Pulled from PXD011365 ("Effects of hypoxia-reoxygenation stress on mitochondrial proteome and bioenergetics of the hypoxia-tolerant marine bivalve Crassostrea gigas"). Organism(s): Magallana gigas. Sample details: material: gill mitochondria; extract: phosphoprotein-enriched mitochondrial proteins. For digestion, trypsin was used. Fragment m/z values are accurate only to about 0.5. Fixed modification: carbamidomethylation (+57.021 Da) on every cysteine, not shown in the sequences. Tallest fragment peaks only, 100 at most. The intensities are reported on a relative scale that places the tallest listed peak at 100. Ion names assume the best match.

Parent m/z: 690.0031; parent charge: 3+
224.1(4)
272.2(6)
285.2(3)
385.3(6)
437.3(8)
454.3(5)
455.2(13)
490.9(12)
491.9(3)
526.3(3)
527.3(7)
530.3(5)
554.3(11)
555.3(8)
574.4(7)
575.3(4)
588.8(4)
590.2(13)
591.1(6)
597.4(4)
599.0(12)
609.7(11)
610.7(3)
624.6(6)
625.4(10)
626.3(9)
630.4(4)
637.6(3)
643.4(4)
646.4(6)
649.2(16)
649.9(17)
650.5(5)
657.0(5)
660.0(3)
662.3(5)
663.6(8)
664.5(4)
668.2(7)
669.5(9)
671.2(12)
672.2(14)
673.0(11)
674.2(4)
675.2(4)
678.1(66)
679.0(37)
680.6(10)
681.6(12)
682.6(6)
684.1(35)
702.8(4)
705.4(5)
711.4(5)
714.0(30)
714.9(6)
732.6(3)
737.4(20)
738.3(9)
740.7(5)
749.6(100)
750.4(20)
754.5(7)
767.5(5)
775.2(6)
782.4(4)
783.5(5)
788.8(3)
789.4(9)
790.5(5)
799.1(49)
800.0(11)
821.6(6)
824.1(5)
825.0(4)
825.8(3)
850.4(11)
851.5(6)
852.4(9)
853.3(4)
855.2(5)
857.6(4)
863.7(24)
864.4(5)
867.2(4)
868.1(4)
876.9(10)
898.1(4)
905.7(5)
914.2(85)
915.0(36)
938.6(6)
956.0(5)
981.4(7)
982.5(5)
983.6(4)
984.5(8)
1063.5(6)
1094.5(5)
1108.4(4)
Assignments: [(490.9, "y8++"), (599.0, "y10++ +SE"), (649.2, "y11++ +T"), (714.0, "y12++ +E"), (749.6, "y13++ +A"), (799.1, "y14++ +V"), (863.7, "y15++ +E"), (914.2, "y16++ +T"), (609.7, "y16+++"), (455.2, "b4-NH3"), (554.3, "b5-NH3"), (625.4, "b6-NH3"), (684.1, "parent-H2O+++")]
Ranked matches:
  QLTEVAETSENRYTEAAR	99%
PTMs: none; Molecular formula: C85H138N26O34; Calculated mass: 2066.9869 Da; Intensity explained: 38%; Backbone bonds with an ion: 8 of 17; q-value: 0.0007; Precursor neutral mass: 2066.987 Da